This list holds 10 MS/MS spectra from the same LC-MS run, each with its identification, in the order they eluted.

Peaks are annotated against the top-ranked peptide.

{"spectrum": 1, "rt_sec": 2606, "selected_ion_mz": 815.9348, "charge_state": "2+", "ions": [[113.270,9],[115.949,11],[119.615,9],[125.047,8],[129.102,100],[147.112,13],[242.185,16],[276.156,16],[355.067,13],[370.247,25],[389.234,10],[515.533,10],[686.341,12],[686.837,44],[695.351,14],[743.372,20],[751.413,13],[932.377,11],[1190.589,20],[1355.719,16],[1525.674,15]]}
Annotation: 129.102 y(1)-18 | 147.112 y(1) | 242.185 b(2) | 276.156 y(2) | 370.247 b(3) | 389.234 y(3) | 686.341 y(12)-18^2 | 686.837 y(12)-17^2 | 695.351 y(12)^2 | 1190.589 y(10) | 1355.719 b(12)
Rank 1: LKQAKEEAQSEIEK, probable
Source protein: V-type proton ATPase subunit G (TRIADDRAFT_63629, B3RND3)

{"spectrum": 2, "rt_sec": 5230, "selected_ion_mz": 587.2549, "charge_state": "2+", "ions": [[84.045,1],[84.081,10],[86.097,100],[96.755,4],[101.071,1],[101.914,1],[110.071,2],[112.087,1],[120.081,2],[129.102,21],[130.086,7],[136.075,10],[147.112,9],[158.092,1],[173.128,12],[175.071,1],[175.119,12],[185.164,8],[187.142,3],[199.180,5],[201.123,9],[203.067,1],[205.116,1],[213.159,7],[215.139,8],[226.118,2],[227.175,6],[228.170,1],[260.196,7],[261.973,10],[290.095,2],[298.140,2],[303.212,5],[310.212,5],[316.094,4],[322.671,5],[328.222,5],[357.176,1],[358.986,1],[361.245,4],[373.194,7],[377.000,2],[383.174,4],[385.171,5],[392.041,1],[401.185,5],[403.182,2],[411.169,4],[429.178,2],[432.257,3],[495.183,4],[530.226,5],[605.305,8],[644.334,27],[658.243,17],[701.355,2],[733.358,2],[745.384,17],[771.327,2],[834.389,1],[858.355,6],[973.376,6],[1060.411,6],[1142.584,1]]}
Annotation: 86.097 imm(L/I) | 112.087 imm(R-17) | 136.075 imm(Y) | 158.092 y(1)-17 | 173.128 a(2) | 175.071 internal-SD-28 | 175.119 y(1) | 201.123 b(2) | 203.067 internal-SD | 298.140 b(3)-18 | 385.171 b(4)-18 | 403.182 b(4) | 495.183 y(3) | 658.243 y(4) | 771.327 y(5) | 858.355 y(6) | 973.376 y(7) | 1060.411 y(8)
Rank 1: ISDSIYC[+57.0215]C[+57.0215]R, confident
Source protein: Proteasome subunit beta (TRIADDRAFT_37861, B3RZQ4)

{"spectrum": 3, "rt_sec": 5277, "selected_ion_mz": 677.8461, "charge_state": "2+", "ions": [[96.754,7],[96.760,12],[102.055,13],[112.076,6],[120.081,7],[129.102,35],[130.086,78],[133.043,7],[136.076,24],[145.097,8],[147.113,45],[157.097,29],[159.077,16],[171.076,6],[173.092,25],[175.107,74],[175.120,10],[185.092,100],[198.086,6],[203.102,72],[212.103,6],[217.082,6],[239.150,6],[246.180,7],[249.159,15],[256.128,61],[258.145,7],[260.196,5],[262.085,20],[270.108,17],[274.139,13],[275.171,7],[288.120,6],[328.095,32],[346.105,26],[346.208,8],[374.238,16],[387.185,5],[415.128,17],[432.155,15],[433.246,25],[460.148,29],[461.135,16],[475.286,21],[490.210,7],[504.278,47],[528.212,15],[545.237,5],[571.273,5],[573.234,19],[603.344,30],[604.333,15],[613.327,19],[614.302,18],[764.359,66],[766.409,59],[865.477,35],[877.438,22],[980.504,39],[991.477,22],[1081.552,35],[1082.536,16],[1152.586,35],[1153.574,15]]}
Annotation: 129.102 y(1)-18 | 130.086 y(1)-17 | 136.076 imm(Y) | 145.097 internal-TA-28 | 147.113 y(1) | 159.077 internal-AS | 173.092 internal-TA | 175.107 a(2) | 185.092 b(2)-18 | 203.102 b(2) | 256.128 b(3)-18 | 258.145 y(2)-17 | 270.108 internal-ATD-18 | 274.139 b(3) | 275.171 y(2) | 288.120 internal-ATD | 346.208 y(3) | 387.185 internal-ATDV | 433.246 internal-VYVA | 490.210 b(5) | 504.278 y(5) | 571.273 b(6)-18 | 603.344 y(6) | 766.409 y(7) | 865.477 y(8) | 980.504 y(9) | 991.477 b(10)-18 | 1081.552 y(10) | 1152.586 y(11)
Rank 1: TTATDVYVASAQK, confident
Source protein: histidine--tRNA ligase (TRIADDRAFT_58286, B3S1G9)
Likely also present: ESM[+15.9949]NIC[+57.0215]ETNLK, 2+, precursor 677.80. Ions: 217.082 b(2) | 260.196 y(2) | 374.238 y(3) | 475.286 y(4) | 604.333 y(5) | 764.359 y(6) | 877.438 y(7)

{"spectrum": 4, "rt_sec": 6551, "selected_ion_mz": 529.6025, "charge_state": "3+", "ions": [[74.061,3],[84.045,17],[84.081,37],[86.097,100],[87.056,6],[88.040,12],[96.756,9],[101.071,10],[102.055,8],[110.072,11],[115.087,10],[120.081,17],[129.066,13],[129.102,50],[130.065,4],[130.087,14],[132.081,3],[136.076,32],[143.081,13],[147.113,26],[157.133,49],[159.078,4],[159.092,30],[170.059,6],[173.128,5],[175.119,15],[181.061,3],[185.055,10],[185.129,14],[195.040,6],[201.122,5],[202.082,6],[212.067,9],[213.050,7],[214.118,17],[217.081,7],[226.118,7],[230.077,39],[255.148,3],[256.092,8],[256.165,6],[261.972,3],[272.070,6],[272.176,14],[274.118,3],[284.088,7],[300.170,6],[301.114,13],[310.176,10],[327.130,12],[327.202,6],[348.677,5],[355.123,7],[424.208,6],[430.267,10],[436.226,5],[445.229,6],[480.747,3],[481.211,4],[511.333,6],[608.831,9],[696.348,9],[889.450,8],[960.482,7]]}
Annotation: 74.061 y(1)^2 | 84.045 imm(Q-17) | 84.081 imm(K-17) | 86.097 imm(L/I) | 87.056 imm(N) | 88.040 a(1) | 101.071 imm(Q) | 110.072 imm(H) | 129.102 y(1)-18 | 130.087 y(1)-17 | 136.076 imm(Y) | 147.113 y(1) | 202.082 a(2) | 212.067 b(2)-18 | 213.050 b(2)-17 | 214.118 internal-AAA | 230.077 b(2) | 256.165 internal-AAL | 284.088 b(3)-17 | 301.114 b(3) | 310.176 y(2) | 327.202 internal-AAAL | 355.123 b(4)-17 | 436.226 y(8)-18^2 | 445.229 y(8)^2 | 480.747 y(9)^2 | 889.450 y(8) | 960.482 y(9)
Rank 1: DNAAAALASGQHAVYK, probable
Source protein: enoyl-CoA hydratase (TRIADDRAFT_58079, B3S2M5)

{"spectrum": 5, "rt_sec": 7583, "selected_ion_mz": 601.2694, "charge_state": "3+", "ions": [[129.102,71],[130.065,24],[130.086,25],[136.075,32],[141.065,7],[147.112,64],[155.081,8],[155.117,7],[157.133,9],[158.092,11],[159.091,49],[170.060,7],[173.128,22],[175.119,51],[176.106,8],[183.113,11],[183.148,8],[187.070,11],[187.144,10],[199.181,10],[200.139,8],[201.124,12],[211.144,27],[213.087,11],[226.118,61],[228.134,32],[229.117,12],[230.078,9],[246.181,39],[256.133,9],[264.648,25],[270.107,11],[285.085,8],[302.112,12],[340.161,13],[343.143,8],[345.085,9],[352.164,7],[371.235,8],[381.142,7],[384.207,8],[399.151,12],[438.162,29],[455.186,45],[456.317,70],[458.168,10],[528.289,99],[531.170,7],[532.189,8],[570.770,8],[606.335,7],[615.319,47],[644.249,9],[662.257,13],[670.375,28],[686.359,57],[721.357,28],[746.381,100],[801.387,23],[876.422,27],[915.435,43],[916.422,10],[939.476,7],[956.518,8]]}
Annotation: 158.092 y(1)-17 | 159.091 imm(W) | 175.119 y(1) | 256.133 y(4)-17^2 | 264.648 y(4)^2 | 302.112 b(2) | 340.161 internal-PQN | 455.186 internal-PQND | 528.289 y(4) | 531.170 b(4)-18 | 570.770 y(10)^2 | 615.319 y(5) | 644.249 b(5)-18 | 662.257 b(5) | 686.359 y(6) | 801.387 y(7) | 915.435 y(8)
Rank 1: WDC[+57.0215]SLPQNDASPQQR, confident
Source protein: Lipoxygenase domain-containing protein (TRIADDRAFT_63720, B3RR87)

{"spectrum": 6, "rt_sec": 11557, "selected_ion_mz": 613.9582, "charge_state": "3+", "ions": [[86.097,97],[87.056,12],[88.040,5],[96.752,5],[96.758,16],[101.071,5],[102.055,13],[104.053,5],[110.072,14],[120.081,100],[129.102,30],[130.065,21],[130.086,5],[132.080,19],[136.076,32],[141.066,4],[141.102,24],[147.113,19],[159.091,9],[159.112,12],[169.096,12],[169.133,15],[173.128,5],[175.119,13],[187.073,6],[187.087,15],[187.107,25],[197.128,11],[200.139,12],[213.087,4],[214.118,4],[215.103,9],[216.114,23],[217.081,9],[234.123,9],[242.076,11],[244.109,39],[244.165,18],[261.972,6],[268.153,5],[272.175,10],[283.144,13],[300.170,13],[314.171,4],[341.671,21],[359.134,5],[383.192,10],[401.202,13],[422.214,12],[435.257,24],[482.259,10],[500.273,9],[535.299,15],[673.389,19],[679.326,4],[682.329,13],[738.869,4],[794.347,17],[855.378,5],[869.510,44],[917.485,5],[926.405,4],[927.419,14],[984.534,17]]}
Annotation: 87.056 imm(N) | 88.040 imm(D) | 102.055 imm(E) | 120.081 imm(F) | 129.102 y(1)-18 | 130.086 y(1)-17 | 147.113 y(1) | 159.112 a(2) | 169.096 b(2)-18 | 187.107 b(2) | 314.171 internal-VDV | 383.192 b(4)-18 | 401.202 b(4) | 482.259 b(5)-18 | 500.273 b(5) | 679.326 y(6) | 794.347 y(7) | 917.485 b(9)
Rank 1: VSVDVVNFGEDTSNTEK, probable
Source protein: 26S proteasome non-ATPase regulatory subunit 4 (TRIADDRAFT_36585, B3S8Y1)

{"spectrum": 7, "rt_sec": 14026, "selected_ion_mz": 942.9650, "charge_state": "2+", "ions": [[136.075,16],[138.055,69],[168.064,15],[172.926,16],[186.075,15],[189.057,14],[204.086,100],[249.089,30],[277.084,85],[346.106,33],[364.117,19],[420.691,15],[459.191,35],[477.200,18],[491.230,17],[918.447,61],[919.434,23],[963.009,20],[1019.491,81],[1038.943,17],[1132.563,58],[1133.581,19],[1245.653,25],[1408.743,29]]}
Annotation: 136.075 imm(Y) | 249.089 a(2) | 277.084 b(2) | 346.106 b(3)-18 | 364.117 b(3) | 459.191 b(4)-18 | 477.200 b(4) | 918.447 y(8) | 1019.491 y(9) | 1132.563 y(10) | 1245.653 y(11) | 1408.743 y(12)
Rank 1: M[+15.9949]ESIYLITPTEESIDK, probable
Source protein: Syntaxin-binding protein 1 (TRIADDRAFT_20443, B3RPC7)

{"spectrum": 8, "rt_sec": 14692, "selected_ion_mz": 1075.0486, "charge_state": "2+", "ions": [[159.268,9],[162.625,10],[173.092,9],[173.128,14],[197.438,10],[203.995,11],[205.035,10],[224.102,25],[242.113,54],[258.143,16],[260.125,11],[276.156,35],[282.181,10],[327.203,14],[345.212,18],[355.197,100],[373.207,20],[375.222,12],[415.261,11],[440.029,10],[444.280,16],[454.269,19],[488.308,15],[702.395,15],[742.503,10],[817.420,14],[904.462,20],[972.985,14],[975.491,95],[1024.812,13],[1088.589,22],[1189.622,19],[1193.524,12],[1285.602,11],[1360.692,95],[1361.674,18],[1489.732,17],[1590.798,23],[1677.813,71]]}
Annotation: 173.092 b(2) | 242.113 b(3)-18 | 258.143 y(2)-18 | 260.125 b(3) | 276.156 y(2) | 345.212 a(4) | 355.197 b(4)-18 | 373.207 b(4) | 375.222 y(3) | 454.269 b(5)-18 | 488.308 y(4) | 702.395 y(6) | 817.420 y(7) | 904.462 y(8) | 975.491 y(9) | 1088.589 y(10) | 1189.622 y(11) | 1360.692 y(13) | 1489.732 y(14) | 1590.798 y(15) | 1677.813 y(16)
Rank 1: ATSIVSTEGNTIASDVDLVEK, confident
Source protein: Dolichyl-diphosphooligosaccharide--protein glycosyltransferase subunit 2 (TRIADDRAFT_64329, B3SAA0)

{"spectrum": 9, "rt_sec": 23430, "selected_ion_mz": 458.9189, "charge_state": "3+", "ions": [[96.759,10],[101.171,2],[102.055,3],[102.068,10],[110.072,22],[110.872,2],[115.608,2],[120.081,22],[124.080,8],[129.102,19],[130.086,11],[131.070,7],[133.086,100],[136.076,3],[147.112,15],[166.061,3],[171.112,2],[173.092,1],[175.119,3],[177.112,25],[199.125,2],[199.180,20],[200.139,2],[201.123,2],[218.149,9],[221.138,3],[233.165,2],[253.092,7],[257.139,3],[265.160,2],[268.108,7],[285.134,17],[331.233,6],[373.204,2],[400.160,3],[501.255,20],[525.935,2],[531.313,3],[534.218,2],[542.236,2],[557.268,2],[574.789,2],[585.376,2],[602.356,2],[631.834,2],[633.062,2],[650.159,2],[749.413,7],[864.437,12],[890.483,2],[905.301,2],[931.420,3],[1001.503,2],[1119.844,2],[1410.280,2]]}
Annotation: 102.055 imm(E) | 110.072 imm(H) | 120.081 imm(F) | 129.102 y(1)-18 | 130.086 y(1)-17 | 147.112 y(1) | 199.180 a(2) | 200.139 y(2)-18 | 201.123 y(2)-17 | 218.149 y(2) | 331.233 y(3) | 400.160 internal-FHD | 501.255 y(9)^2 | 531.313 y(5) | 574.789 y(10)^2 | 749.413 y(7) | 864.437 y(8) | 1001.503 y(9)
Rank 1: IIFHDFAAEIAK, confident
Source protein: Squalene synthase (TRIADDRAFT_27912, B3S1Z2)

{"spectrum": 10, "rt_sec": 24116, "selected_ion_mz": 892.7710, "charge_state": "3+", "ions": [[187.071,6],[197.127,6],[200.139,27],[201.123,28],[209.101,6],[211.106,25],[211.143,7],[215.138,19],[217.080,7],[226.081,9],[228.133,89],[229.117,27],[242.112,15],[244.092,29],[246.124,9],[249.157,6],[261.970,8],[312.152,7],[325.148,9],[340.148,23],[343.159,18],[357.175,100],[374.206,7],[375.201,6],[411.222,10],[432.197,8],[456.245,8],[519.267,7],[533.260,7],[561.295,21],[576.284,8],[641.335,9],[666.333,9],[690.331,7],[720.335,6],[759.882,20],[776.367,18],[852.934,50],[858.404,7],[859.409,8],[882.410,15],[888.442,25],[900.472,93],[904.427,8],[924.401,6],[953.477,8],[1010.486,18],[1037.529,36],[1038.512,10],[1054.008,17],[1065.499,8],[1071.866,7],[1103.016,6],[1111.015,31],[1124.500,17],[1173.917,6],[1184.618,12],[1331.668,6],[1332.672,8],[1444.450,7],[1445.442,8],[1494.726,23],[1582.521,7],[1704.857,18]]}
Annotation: 187.071 internal-EG | 200.139 a(2) | 201.123 internal-SI | 211.106 b(2)-17 | 211.143 internal-PI | 226.081 internal-NE-18 | 228.133 b(2) | 229.117 internal-EV | 244.092 internal-NE | 325.148 internal-NEV-18 | 340.148 b(3)-17 | 343.159 internal-NEV | 357.175 b(3) | 374.206 internal-PIY | 411.222 internal-EAPI | 432.197 internal-FFH | 456.245 b(4) | 519.267 y(9)^2 | 561.295 y(5) | 666.333 y(11)^2 | 690.331 y(6) | 852.934 y(14)^2 | 888.442 y(15)^2 | 900.472 y(8) | 1010.486 y(17)^2 | 1037.529 y(9) | 1054.008 y(18)^2 | 1111.015 y(19)^2 | 1331.668 y(11) | 1332.672 y(11) 13C | 1494.726 y(12) | 1704.857 y(14)
Rank 1: LNEVNSDEAPIYFFHPIEGSIER, confident
Source protein: Fatty acid synthase (TRIADDRAFT_34034, B3SDM5)

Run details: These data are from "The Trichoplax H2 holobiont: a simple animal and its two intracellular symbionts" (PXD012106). Species: Trichoplax sp. H2. Conditions of this sample: material: whole animals. Proteins were cut into peptides with trypsin. Spectra from Q Exactive, fragmentation method HCD.